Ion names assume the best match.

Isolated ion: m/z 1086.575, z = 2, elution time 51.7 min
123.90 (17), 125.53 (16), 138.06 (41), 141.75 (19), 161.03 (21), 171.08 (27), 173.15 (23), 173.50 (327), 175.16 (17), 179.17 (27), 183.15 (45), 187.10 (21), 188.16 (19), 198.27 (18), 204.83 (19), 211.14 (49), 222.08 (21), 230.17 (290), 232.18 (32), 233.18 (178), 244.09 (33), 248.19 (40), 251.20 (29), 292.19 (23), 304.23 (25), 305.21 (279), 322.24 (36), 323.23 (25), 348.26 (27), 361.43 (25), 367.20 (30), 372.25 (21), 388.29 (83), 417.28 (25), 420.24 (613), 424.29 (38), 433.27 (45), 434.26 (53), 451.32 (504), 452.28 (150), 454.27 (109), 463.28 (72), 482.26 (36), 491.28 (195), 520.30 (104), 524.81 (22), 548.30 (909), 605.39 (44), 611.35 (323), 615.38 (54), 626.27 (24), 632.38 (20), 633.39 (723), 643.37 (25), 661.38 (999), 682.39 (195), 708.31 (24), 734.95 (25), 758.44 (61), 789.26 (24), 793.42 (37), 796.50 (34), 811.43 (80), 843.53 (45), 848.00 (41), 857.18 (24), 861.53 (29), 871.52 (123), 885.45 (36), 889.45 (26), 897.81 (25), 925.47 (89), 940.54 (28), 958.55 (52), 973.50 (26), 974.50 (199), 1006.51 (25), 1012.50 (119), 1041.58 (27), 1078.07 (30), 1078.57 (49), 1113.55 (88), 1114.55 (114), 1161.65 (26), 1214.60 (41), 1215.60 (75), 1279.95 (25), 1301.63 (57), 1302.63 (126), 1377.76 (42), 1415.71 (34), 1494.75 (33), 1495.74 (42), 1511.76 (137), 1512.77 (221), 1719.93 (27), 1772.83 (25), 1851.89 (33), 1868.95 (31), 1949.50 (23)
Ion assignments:
451.32	y1 +K[TMTpro]
611.35	y2 +C[Carbamidomethyl]
682.39	y3 +A
811.43	y4 +E
925.47	y5 +N
1012.50	y6 +S
1113.55	y7 +T
1214.60	y8 +T
1301.63	y9 +S
1511.76	y11 +PL
420.24	b1 +[TMTpro]-D
491.28	b2 +A
548.30	b3 +G
661.38	b4 +L
758.44	b5 +P
871.52	b6 +L
958.55	b7 +S
793.42	y4-H2O
643.37	b4-H2O
940.54	b7-H2O
1041.58	b8-H2O
463.28	a2
520.30	a3
633.39	a4
843.53	a6
1078.07	p-NH3 2+
183.15	int. LP-CO
211.14	int. LP
244.09	int. NE
305.21	intact tag
1078.57	p-NH3 2+ M+1
1114.55	y7 M+1
1512.77	y11 M+1
Rank 1: [TMTpro]-DAGLPLSTTSNEAC[Carbamidomethyl]K[TMTpro]
Assignment confidence: confident
Lower-ranked matches: -
PTMs: a TMTpro tag on the N-terminus, carbamidomethylation on C14 and a TMTpro tag on K15; Chemical formula: C79[13C]14H156N20[15N]4O32S; Theoretical neutral mass: 2171.1389 Da; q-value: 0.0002; Measured neutral mass: 2171.135 Da; Order not shown by the fragments: none

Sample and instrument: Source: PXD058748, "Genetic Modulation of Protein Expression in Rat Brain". Taxonomy: Rattus norvegicus. Recorded for this sample: material: whole brain. Proteins were subjected to digestion with trypsin. Note that the data were acquired on Orbitrap Fusion with HCD fragmentation.